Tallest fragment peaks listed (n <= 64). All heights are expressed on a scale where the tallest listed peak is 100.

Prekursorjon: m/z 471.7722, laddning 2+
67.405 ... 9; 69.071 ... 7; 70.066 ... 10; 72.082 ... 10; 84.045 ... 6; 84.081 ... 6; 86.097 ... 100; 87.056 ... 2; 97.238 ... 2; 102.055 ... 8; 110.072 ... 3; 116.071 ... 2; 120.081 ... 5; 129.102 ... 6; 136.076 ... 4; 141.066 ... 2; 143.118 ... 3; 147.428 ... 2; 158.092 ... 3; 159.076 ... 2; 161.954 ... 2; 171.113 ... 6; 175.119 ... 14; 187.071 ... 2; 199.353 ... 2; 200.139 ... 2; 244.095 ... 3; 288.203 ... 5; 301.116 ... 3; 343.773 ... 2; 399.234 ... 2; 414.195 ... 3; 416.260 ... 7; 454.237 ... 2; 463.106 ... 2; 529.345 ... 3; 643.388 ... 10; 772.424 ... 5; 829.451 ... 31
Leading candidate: GLENQLLR [high, 90%] / GLENLQLR [very low, 5%]
The peaks leave doubt about the order of one residue pair.
Calculated monoisotopic mass: 941.5294 Da
Explained intensity: 58%
Backbone bonds with an ion: 5 of 7
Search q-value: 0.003
Protein match: Dynein, axonemal, heavy chain 8 (Dnah8, F1MAM6)
Peak annotations (first sequence):
- imm. L/I, 86.097
- y1, 175.119
- y5, 643.388
- imm. E, 102.055
- imm. E-H2O, 84.045
- b2, 171.113
- y6, 772.424
- y2, 288.203
- a2, 143.118
- y4, 529.345
- y1-NH3, 158.092
- internal-EN, 244.095
- b4, 414.195
- imm. N, 87.056

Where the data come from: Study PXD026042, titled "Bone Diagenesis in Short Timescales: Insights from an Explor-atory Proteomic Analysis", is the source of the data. The sample under study is from Rattus rattus. Conditions of this sample: material: limb bone; extract: acid-insoluble guanidine hydrochloride extract. The peptides result from digestion with trypsin. Data acquired on Q Exactive HF.